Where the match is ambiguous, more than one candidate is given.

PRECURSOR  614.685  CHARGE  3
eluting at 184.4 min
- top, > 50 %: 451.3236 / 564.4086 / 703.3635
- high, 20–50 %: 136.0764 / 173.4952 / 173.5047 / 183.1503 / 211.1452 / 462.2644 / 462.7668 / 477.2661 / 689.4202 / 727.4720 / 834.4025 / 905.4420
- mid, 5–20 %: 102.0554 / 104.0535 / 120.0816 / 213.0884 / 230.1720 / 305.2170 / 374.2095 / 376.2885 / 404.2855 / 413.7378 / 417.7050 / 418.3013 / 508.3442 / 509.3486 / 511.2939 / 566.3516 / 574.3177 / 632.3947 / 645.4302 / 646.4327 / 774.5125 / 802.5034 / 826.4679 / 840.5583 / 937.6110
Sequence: (+304.21)-GDPEMAPLYLK(+304.21) (confidence 99%)
Modified residues: a TMTpro tag on the N-terminus and a TMTpro tag on K11
Chemical formula: C72[13C]14H138N14[15N]4O23S
Calculated mass: 1841.0254 Da
Taxon: Mus musculus
Residues the ladder does not order: G1-D2
Fragment assignments:
- 102.0554: Imm-E
- 104.0535: Imm-M
- 136.0764: Imm-Y
- 183.1503: int. PL-CO
- 211.1452: int. PL
- 213.0884: int. DP
- 305.2170: intact tag
- 374.2095: int. PLY
- 451.3236: y1
- 477.2661: b2
- 564.4086: y2
- 574.3177: b3
- 703.3635: b4
- 727.4720: y3
- 834.4025: b5
- 840.5583: y4
- 905.4420: b6
- 937.6110: y5

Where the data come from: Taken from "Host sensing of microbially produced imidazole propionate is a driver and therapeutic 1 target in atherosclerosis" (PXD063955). The sample under study is from Mus musculus. Peptides were generated by digestion with trypsin. Fragmentation: HCD; instrument: Orbitrap Fusion.